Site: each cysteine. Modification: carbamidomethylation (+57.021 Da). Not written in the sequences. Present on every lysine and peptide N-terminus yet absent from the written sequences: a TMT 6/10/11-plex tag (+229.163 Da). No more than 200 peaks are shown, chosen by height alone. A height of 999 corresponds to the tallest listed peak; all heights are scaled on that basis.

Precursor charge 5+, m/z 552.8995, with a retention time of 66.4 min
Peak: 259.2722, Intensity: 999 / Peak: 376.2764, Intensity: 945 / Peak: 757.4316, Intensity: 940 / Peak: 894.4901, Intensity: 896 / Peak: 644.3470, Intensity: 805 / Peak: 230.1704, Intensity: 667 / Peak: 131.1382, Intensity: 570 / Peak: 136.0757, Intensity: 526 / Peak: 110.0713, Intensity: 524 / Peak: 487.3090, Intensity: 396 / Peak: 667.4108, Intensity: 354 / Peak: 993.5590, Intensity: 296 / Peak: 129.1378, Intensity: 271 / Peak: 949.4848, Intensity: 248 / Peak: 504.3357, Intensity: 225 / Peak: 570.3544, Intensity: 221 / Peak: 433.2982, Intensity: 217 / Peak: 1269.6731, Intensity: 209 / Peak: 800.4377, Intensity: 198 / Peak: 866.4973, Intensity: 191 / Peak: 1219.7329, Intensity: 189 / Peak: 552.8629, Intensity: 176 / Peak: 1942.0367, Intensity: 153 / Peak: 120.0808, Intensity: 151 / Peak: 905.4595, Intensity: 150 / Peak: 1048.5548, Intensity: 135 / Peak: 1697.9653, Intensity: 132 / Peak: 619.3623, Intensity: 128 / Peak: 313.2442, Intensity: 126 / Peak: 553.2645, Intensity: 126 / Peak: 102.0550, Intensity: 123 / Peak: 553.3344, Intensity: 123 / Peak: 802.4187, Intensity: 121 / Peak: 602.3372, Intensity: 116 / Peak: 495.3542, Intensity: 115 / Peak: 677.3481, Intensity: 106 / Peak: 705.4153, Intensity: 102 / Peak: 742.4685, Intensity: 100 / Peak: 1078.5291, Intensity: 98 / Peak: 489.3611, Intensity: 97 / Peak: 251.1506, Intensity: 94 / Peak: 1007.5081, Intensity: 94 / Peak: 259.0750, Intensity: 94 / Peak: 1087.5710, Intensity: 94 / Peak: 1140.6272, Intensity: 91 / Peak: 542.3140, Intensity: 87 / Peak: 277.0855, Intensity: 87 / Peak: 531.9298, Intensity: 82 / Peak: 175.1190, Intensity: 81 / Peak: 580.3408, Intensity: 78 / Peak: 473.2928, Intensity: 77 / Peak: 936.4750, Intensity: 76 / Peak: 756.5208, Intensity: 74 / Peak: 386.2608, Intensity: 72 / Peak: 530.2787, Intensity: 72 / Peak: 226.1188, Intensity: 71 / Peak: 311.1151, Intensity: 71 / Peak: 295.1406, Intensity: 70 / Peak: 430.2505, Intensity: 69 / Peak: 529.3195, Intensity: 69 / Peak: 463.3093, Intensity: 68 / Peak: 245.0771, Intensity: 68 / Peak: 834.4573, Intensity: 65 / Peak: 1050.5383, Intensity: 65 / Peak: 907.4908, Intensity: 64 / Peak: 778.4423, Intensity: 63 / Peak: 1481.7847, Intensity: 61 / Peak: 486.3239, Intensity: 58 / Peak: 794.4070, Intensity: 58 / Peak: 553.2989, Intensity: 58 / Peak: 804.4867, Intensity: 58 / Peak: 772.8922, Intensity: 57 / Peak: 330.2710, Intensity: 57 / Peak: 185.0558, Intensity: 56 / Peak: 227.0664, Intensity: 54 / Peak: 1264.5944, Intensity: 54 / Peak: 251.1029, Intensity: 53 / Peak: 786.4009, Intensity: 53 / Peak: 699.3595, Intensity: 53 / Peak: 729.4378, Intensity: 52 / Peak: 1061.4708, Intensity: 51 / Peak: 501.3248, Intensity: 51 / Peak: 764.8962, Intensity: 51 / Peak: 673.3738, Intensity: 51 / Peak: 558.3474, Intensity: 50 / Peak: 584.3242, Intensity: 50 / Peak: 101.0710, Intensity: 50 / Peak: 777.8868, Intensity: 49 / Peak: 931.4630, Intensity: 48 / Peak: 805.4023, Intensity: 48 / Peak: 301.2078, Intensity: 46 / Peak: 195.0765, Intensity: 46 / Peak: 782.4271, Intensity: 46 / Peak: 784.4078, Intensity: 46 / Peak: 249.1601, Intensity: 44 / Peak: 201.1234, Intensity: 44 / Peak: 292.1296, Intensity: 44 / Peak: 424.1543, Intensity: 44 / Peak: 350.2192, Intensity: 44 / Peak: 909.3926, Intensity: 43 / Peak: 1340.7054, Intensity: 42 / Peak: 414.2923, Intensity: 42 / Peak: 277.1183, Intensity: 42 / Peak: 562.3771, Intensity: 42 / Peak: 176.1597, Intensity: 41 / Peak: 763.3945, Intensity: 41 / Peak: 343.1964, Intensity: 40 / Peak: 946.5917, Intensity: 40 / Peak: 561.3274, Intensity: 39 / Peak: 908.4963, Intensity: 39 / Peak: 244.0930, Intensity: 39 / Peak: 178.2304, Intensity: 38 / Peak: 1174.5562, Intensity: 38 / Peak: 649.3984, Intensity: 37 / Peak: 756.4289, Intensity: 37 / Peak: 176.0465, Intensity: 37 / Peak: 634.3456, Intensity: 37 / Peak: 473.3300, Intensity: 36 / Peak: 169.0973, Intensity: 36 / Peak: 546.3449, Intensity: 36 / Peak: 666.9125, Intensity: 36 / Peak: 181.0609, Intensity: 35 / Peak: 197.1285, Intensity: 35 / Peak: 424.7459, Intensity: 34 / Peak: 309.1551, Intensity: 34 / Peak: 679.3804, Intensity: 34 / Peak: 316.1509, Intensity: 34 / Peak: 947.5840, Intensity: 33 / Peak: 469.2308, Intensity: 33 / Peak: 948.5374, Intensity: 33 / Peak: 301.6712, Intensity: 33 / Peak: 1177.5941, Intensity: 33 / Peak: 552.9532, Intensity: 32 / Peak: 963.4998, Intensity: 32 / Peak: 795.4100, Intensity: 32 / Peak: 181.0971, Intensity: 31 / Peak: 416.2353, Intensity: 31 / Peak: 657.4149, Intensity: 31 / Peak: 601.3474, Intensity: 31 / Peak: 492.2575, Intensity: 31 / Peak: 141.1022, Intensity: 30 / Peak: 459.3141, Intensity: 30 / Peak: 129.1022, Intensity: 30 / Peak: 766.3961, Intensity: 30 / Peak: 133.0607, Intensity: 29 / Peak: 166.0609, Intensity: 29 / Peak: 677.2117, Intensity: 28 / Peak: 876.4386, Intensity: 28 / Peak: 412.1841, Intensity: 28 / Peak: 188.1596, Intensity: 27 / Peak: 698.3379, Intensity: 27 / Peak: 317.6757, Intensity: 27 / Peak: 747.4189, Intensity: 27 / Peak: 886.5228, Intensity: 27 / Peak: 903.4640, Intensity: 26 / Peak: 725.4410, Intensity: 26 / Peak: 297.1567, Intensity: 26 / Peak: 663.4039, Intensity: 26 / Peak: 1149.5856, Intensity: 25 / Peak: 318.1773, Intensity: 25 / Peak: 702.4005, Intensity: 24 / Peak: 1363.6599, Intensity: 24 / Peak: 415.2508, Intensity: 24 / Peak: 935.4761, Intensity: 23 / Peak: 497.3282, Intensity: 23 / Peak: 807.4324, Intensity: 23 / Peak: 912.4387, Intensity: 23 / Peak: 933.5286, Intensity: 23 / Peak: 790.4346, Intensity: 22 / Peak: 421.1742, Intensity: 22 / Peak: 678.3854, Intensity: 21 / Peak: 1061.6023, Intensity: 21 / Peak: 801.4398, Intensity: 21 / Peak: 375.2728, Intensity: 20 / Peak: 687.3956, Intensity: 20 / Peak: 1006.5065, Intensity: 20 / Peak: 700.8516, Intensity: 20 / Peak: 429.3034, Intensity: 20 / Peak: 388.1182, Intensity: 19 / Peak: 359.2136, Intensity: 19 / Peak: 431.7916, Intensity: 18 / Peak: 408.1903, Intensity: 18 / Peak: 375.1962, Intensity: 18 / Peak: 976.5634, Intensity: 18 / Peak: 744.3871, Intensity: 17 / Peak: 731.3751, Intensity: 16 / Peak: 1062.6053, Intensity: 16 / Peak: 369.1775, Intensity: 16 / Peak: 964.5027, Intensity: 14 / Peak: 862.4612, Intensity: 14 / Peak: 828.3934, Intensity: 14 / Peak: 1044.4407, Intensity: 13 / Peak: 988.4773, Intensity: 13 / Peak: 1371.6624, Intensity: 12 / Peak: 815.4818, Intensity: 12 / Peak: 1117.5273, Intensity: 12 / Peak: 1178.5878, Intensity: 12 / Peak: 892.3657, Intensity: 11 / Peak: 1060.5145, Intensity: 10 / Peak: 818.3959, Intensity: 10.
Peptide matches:
  AEVDLHVFEAKEDEADQK, probability 99%
Mods: only the fixed ones | Theoretical neutral mass: 2759.4586 Da | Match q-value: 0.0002 | From protein: Surfactin synthase subunit 2 (srfAB, Q04747) | Protein positions: 2169-2186 | Taxon: Bacillus subtilis | Neutral mass: 2759.461 Da
Matched peaks: [(376.2764, "y1"), (504.3357, "y2"), (619.3623, "y3"), (301.2078, "b1"), (430.2505, "b2"), (529.3195, "b3"), (644.3470, "b4"), (757.4316, "b5"), (894.4901, "b6"), (993.5590, "b7"), (1140.6272, "b8"), (1269.6731, "b9"), (1340.7054, "b10"), (1697.9653, "b11"), (1942.0367, "b13"), (486.3239, "y2-18"), (487.3090, "y2-17"), (601.3474, "y3-18"), (602.3372, "y3-17"), (301.6712, "y3-17(2+)"), (673.3738, "y4-17"), (802.4187, "y5-17"), (501.3248, "a3"), (729.4378, "a5"), (866.4973, "a6"), (227.0664, "internal ED-18"), (244.0930, "internal DQ"), (245.0771, "internal ED"), (251.1506, "internal LH"), (277.1183, "internal FE"), (350.2192, "internal LHV"), (429.3034, "internal AK"), (558.3474, "internal EAK"), (705.4153, "internal FEAK"), (731.3751, "internal KEDE"), (101.0710, "imm. Q"), (102.0550, "imm. E"), (110.0713, "imm. H"), (120.0808, "imm. F"), (230.1704, "whole tag"), (129.1378, "reporter ion"), (131.1382, "reporter ion")]

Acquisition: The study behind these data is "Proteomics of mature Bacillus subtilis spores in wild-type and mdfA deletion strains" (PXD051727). Sampled organism(s): Bacillus subtilis PY79. Sample details: strain: PY79; material: mature spores; extract: high pH reversed-phase peptide fraction; fraction: 2. For digestion, trypsin was used. Analysis was carried out on Orbitrap Fusion.